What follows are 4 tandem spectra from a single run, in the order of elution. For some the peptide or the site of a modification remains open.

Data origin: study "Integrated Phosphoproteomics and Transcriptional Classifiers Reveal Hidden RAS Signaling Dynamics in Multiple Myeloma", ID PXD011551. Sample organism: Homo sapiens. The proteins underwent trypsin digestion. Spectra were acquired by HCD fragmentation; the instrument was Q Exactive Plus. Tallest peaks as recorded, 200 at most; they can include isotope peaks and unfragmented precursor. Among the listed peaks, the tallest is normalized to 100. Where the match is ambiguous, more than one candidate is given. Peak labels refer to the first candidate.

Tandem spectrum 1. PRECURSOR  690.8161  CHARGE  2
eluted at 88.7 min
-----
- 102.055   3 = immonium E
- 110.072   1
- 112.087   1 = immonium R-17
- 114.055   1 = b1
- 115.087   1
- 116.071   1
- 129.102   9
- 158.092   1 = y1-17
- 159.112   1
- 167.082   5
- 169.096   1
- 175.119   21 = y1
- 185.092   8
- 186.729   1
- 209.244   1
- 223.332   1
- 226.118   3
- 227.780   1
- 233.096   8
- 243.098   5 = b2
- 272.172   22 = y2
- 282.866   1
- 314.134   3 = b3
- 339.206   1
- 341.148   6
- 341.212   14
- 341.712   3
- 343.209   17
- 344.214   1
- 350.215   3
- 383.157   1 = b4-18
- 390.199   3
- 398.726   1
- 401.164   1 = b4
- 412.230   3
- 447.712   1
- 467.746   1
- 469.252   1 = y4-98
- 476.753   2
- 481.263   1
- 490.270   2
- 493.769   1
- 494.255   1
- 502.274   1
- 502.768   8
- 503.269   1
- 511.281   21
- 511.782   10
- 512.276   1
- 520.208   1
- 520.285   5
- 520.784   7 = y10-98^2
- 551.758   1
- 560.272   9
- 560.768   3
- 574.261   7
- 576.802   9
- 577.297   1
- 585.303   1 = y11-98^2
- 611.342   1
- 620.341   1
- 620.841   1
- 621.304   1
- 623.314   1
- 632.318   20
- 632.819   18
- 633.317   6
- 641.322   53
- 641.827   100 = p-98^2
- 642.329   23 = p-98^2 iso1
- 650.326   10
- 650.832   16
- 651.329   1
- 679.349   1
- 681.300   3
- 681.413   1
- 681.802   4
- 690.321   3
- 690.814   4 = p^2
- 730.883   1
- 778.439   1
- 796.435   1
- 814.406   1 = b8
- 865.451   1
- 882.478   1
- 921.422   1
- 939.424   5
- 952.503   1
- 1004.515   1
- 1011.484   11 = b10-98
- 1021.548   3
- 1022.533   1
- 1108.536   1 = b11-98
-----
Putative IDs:
- [+42.0106]-AEASSLGRQS[+79.9663]PR (confidence 99%)
Monoisotopic mass: 1379.6195 Da
Backbone bonds with an ion: 7 of 11
Protein: Mesoderm induction early response protein 2 (MIER2, Q8N344)
Precursor neutral mass: 1379.618 Da
Residues the ladder does not order: S5-R8, Q9-S10

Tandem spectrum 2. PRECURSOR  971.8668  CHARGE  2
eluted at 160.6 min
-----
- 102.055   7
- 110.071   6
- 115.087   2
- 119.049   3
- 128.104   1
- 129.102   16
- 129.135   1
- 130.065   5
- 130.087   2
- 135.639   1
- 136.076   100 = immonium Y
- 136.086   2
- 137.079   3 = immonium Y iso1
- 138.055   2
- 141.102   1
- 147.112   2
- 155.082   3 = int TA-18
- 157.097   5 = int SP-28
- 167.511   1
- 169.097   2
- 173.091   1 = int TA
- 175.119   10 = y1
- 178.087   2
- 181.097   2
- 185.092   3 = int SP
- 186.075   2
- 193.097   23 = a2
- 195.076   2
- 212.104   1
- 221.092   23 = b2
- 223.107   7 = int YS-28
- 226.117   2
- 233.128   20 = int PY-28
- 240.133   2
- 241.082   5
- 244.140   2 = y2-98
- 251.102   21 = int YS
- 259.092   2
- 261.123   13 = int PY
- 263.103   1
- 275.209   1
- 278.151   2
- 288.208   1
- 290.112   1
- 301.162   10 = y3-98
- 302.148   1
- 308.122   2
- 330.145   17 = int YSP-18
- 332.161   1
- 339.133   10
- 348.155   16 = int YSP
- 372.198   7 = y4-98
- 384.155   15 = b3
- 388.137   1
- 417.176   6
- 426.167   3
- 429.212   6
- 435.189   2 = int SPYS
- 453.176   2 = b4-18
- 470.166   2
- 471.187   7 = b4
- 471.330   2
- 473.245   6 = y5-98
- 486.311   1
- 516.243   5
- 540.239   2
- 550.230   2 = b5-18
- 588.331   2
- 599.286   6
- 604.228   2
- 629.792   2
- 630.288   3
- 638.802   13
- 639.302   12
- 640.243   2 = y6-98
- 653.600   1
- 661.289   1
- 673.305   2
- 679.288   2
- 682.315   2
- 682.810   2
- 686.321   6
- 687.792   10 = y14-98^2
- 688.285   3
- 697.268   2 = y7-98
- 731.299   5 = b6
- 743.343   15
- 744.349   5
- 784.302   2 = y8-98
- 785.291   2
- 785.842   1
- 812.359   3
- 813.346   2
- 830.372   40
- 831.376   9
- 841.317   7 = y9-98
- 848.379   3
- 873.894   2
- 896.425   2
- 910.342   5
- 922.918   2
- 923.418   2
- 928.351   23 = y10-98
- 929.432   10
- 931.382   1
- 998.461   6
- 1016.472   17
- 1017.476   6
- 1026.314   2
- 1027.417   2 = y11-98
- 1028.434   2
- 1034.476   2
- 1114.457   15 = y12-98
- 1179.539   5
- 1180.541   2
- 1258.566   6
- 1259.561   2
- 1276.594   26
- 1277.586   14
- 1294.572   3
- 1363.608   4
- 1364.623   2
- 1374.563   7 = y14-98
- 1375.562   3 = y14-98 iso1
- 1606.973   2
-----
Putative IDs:
- GYYSPYSVSGSGS[+79.9663]TAGS[+79.9663]R (confidence 85%)
- GYYSPYSVSGS[+79.9663]GSTAGS[+79.9663]R (confidence 10%)
The site of the modification is ambiguous.
Monoisotopic mass: 1941.7183 Da
Backbone bonds with an ion: 5 of 17
Protein: Plectin (PLEC, Q15149)
Precursor neutral mass: 1941.719 Da
Residues the ladder does not order: G1-Y2, P5-Y6, S7-S17

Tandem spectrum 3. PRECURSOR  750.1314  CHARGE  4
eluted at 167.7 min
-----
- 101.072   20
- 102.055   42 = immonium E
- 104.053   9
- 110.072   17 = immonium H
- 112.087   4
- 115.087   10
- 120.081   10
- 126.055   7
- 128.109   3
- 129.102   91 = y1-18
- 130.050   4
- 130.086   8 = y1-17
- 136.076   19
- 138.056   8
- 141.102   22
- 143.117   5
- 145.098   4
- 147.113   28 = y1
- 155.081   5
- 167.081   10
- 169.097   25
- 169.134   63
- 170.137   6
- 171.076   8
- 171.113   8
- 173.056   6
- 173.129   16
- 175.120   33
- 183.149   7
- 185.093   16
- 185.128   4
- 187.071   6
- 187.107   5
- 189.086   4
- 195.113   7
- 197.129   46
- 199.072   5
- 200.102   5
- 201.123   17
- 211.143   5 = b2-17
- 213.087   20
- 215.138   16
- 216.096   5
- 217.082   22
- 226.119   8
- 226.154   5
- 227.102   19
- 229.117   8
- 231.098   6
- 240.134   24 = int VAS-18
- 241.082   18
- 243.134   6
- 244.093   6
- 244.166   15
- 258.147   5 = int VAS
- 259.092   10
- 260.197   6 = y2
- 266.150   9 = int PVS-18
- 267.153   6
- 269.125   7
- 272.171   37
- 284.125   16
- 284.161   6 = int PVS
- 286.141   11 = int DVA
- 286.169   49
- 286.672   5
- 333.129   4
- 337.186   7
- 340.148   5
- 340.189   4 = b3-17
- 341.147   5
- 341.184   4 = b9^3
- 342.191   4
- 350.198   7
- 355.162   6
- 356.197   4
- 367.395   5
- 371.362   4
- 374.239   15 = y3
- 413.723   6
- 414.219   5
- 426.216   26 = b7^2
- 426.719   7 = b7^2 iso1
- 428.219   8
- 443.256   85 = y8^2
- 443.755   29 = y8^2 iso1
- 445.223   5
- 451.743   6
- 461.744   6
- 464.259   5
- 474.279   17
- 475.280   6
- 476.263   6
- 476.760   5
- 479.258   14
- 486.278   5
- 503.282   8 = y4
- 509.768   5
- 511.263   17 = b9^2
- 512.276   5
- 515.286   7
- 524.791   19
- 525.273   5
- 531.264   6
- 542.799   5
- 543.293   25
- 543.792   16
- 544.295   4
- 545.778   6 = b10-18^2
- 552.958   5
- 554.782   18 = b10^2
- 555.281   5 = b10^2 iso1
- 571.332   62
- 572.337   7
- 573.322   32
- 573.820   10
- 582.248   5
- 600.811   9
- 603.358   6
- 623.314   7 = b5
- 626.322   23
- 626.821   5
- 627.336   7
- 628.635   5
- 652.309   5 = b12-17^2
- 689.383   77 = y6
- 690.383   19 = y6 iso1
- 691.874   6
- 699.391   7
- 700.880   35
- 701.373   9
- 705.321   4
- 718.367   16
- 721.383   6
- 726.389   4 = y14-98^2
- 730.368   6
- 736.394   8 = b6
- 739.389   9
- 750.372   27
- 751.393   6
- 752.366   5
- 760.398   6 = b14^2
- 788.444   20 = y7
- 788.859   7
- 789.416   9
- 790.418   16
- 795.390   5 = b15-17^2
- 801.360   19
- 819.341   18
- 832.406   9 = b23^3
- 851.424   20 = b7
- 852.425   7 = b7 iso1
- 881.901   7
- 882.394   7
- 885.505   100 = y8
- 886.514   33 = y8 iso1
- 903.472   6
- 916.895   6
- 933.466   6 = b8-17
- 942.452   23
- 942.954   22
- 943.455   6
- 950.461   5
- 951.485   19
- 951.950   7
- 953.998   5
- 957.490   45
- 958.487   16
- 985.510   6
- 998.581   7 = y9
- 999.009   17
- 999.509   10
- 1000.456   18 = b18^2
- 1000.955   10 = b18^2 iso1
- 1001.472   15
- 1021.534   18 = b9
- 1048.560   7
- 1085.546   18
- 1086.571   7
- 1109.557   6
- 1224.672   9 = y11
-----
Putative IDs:
- VKEEHLDVASPDKASS[+79.9663]PELPVSVENIK (confidence 50%)
- VKEEHLDVASPDKAS[+79.9663]SPELPVSVENIK (confidence 20%)
- VKEEHLDVAS[+79.9663]PDKASSPELPVSVENIK (confidence 15%)
The site of the modification is ambiguous.
Protein: Lethal(3)malignant brain tumor-like protein 2 (L3MBTL2, Q969R5)
Precursor neutral mass: 2996.496 Da

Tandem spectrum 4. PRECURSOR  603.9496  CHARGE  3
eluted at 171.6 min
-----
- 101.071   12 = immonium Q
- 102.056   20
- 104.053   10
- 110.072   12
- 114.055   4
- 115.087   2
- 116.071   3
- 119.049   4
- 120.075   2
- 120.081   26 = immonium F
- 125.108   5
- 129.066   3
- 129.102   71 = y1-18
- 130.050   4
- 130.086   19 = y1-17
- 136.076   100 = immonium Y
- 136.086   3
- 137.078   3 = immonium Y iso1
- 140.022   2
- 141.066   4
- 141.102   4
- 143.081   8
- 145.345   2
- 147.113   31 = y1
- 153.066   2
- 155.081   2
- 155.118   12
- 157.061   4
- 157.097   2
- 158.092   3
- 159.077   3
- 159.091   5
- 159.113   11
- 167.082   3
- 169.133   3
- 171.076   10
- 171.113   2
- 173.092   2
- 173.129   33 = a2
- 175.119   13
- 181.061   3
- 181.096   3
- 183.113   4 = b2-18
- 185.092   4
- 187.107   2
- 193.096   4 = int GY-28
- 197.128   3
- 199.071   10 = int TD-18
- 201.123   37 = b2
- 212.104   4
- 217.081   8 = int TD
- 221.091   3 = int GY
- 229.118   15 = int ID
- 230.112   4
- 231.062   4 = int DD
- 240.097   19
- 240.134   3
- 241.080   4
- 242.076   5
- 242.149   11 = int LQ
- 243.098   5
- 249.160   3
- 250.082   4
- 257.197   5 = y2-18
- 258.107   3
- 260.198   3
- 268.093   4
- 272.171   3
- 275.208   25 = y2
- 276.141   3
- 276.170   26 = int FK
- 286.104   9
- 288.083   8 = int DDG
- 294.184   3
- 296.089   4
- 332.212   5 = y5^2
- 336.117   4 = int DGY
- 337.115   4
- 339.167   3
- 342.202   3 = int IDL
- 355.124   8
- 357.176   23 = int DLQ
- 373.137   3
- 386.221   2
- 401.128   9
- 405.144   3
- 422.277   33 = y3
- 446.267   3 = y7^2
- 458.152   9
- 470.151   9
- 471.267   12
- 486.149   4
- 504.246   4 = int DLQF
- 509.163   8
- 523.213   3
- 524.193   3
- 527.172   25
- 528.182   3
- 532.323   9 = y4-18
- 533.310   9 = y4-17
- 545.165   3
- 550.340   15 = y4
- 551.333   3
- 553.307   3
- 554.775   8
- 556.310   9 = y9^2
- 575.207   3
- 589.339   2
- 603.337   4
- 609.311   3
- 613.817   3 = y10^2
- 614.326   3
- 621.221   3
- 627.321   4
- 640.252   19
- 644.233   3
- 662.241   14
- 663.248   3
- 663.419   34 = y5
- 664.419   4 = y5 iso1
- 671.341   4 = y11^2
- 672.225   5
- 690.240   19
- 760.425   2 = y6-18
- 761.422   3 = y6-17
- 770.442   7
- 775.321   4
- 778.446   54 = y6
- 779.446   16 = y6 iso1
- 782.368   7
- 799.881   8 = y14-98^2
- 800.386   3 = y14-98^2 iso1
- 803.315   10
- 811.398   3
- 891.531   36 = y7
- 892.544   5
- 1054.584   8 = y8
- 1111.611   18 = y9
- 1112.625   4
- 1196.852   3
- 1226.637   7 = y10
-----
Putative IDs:
- LSS[+79.9663]TDDGYIDLQFKK (confidence 55%)
- LSST[+79.9663]DDGYIDLQFKK (confidence 25%)
- LS[+79.9663]STDDGYIDLQFKK (confidence 15%)
The site of the modification is ambiguous.
Protein: Transmembrane protein 230 (TMEM230, Q96A57)
Precursor neutral mass: 1808.827 Da